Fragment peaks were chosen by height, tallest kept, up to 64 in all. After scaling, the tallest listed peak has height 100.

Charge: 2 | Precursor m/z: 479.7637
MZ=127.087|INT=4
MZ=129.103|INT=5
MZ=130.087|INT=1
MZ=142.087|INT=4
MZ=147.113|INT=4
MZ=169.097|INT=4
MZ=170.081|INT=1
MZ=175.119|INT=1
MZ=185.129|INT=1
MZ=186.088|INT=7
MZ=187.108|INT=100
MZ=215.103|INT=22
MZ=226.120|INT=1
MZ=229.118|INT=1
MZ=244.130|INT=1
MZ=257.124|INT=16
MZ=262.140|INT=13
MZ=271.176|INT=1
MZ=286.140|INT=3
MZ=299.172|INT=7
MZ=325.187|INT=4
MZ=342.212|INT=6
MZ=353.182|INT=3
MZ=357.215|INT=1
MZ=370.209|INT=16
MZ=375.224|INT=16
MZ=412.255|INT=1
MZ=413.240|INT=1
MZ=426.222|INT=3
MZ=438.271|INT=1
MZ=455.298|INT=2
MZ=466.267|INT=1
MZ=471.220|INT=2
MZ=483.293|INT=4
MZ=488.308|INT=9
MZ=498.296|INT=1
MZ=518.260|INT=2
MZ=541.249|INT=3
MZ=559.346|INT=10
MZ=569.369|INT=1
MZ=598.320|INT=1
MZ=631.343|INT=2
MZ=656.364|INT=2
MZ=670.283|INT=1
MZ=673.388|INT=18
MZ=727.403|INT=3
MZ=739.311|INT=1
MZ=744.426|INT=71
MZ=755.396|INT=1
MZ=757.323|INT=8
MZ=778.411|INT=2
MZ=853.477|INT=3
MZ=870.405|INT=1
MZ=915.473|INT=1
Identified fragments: 129.103 = y1-H2O, 130.087 = y1-NH3, 147.113 = y1, 185.129 = int AL, 186.088 = int AN, 187.108 = a2, 215.103 = b2, 229.118 = int ID, 244.130 = y2-H2O, 257.124 = int ANA, 262.140 = y2, 286.140 = b3, 299.172 = int NAL, 357.215 = y3-H2O, 370.209 = int ANAL, 375.224 = y3, 412.255 = int NALI, 413.240 = int ALID, 471.220 = b5, 488.308 = y4, 559.346 = y5, 656.364 = y6-NH3, 673.388 = y6, 727.403 = y7-NH3, 744.426 = y7
Best match: DVANALIDK
Estimated confidence: 99%
Molecular formula: C41H71N11O15
Precursor error: -0.3 ppm
Explained intensity: 83%
Cleavages seen: 7 of 8
Species: Trichoplusia ni
Precursor neutral mass: 957.513 Da

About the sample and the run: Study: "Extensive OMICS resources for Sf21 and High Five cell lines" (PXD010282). Organisms in this study: Spodoptera frugiperda and Trichoplusia ni. Sample conditions: strain: High Five; material: cells; extract: tryptic peptides, high pH reversed-phase prefractionated; method: MaxQuant Andromeda peak list, HCD FTMS. Digest: trypsin. Charge deconvolution was applied to those fragments whose charge was readable.